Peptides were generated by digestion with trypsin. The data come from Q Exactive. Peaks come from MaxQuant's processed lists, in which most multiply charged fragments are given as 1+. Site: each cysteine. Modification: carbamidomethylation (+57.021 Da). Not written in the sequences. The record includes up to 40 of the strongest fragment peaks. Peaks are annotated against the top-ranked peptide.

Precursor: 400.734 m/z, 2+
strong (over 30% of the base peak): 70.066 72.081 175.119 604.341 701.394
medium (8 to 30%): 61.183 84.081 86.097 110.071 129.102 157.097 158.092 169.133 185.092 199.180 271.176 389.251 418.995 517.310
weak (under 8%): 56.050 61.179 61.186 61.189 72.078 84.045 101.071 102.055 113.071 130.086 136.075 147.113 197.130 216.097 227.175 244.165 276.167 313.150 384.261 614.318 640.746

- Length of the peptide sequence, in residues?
  Peptide length = 7 residues.

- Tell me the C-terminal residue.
  It is arginine (R).

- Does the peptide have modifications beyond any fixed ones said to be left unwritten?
  None to report.

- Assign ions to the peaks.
  y1+ +R = 175.119 | y2+ +T = 276.167 | y3+ +I = 389.251 | y4+ +Q = 517.310 | y5+ +S = 604.341 | y6+ +P = 701.394 | b2+ +VP = 197.130 | y1-NH3+ = 158.092 | a2+ = 169.133 | PS-CO internal = 157.097 | PS internal = 185.092 | SQ internal = 216.097 | PSQ internal = 313.150 | immonium P = 70.066 | immonium V = 72.081 | immonium Q-NH3 = 84.045 | immonium L/I = 86.097 | immonium Q = 101.071

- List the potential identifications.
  {"VPSQITR": 0.99}

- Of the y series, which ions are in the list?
  y1, y2, y3, y4, y5 and y6.

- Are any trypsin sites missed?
  No.

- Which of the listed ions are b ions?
  b2.

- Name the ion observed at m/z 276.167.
  The peak at m/z 276.167 is assigned to y2+, which represents the last 2 residues (TR), charge 1+.